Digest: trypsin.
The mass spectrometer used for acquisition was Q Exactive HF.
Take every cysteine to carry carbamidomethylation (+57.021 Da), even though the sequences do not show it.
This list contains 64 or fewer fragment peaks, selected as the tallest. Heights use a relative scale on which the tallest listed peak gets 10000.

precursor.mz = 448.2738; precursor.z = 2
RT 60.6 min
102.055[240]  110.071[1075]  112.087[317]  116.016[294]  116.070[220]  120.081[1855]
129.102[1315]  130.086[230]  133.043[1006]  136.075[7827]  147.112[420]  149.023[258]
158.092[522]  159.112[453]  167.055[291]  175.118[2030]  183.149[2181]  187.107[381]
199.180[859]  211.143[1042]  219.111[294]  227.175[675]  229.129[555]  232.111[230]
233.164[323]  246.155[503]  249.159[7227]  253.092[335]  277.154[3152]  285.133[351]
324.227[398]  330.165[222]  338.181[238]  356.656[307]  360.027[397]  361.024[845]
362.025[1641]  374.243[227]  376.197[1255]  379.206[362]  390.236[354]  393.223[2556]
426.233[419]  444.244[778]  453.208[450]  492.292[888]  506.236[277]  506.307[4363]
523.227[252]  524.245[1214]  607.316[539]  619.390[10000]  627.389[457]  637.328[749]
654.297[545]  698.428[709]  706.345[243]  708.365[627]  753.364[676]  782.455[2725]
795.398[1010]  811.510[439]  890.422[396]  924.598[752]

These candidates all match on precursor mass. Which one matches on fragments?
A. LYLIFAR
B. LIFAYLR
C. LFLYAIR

A fits best. How many b and y ions match? 8 for A, 4 for B and 3 for C.

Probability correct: 99%
Assignments:
175.118,y1+
246.155,y2+
393.223,y3+
506.307,y4+
619.390,y5+
782.455,y6+
277.154,b2+
390.236,b3+
158.092,y1-NH3+
229.129,y2-NH3+
376.197,y3-NH3+
249.159,a2+
199.180,LI-CO internal
219.111,FA internal
227.175,LI internal
374.243,LIF internal
112.087,imm. R-NH3
120.081,imm. F
136.075,imm. Y